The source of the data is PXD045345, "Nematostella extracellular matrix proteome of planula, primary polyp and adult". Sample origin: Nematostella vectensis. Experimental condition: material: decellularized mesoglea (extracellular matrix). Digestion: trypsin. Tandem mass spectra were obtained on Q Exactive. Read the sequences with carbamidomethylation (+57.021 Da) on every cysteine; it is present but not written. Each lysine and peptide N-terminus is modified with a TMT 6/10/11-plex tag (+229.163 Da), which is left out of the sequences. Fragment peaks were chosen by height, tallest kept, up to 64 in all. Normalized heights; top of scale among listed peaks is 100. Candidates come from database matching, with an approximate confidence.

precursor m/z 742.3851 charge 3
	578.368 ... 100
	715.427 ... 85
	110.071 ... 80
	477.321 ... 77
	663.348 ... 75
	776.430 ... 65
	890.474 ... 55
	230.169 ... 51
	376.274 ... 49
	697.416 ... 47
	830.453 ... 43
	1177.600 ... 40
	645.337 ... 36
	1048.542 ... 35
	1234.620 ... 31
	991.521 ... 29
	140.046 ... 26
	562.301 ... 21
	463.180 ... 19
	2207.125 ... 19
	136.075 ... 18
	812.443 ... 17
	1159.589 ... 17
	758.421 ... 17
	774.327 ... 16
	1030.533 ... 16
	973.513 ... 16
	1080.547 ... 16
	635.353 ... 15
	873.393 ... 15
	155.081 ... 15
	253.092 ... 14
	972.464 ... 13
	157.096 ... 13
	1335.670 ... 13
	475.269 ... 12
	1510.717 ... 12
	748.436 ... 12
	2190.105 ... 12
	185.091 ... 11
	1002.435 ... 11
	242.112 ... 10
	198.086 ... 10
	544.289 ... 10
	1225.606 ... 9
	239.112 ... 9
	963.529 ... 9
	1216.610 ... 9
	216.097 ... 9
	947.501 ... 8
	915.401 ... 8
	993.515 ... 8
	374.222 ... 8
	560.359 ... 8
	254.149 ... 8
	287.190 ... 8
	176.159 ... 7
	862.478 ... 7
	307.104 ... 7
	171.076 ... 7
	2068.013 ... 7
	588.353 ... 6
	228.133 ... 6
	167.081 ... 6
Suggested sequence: GSTSTLNTGPSYDHTTK - high, 99%
PTMs: only the fixed ones; Error: -1.9 ppm; Share of listed intensity explained: 88%; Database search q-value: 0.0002; Protein match: MAM and LDL-receptor class A domain-containing protein (NEMVEDRAFT_v1g239043, A7RL31); Position in protein: 3891-3907; Species: Nematostella vectensis; Measured neutral mass: 2224.133 Da
Fragment matches:
y(1)	376.274
y(2)	477.321
y(3)	578.368
y(4)	715.427
y(5)	830.453
y(6)	993.515
y(7)	1080.547
y(8)	1177.600
y(9)	1234.620
y(10)	1335.670
b(1)	287.190
b(2)	374.222
b(3)	475.269
b(4)	562.301
b(5)	663.348
b(6)	776.430
b(7)	890.474
b(8)	991.521
b(9)	1048.542
b(13)	1510.717
y(3)-H2O	560.359
y(4)-H2O	697.416
y(5)-H2O	812.443
y(8)-H2O	1159.589
y(9)-H2O	1216.610
b(4)-H2O	544.289
b(5)-H2O	645.337
b(6)-H2O	758.421
b(8)-H2O	973.513
b(9)-H2O	1030.533
a(5)	635.353
a(6)	748.436
a(7)	862.478
a(8)	963.529
internal GP	155.081
internal PS-CO	157.096
internal PS-H2O	167.081
internal PS	185.091
internal NT-H2O	198.086
internal NT	216.097
internal LN	228.133
internal HT	239.112
internal GPS	242.112
internal DH	253.092
internal PSYD	463.180
imm. H	110.071
imm. Y	136.075
tag ion	230.169